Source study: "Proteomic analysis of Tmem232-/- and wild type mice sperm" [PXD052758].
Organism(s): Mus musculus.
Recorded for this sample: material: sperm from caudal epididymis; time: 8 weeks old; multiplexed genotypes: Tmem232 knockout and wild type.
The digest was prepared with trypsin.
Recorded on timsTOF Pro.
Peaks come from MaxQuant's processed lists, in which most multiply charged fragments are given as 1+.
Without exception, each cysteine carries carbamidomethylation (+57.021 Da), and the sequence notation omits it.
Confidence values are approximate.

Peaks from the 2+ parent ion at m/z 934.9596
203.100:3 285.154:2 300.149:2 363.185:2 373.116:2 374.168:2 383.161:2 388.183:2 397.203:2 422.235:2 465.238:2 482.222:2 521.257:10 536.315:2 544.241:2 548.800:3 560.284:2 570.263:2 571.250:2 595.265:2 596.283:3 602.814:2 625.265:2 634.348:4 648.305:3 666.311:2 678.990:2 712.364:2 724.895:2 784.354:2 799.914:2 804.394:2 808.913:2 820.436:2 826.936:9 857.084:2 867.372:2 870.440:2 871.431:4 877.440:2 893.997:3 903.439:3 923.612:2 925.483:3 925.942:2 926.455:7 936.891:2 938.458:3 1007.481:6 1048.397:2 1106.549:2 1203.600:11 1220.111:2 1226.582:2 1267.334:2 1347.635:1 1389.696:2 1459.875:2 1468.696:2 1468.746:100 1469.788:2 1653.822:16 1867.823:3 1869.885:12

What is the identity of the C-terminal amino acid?
Lysine, i.e. K.

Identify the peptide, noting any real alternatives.
[Acetyl]-SSPSPPAPVACAAISASEK (high)

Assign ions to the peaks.
y3 363.185 | b4-H2O 383.161 | y5 521.257 | b6 595.265 | internal-PAPVAC 596.283 | y6 634.348 | b7-H2O 648.305 | b7 666.311 | y18++ 870.440 | p-H2O++ 925.942 | p-NH3++ 926.455 | y10 1007.481 | y11 1106.549 | y12 1203.600 | y15 1468.746

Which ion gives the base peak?
Ion y15 is the peak at m/z 1468.746: the last 15 residues (PPAPVACAAISASEK), charge 1+.

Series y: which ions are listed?
y3, y5, y6, y10, y11, y12, y15 and y18.

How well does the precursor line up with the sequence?
Calculation gives m/z 934.9566, hence an error of +3.2 ppm.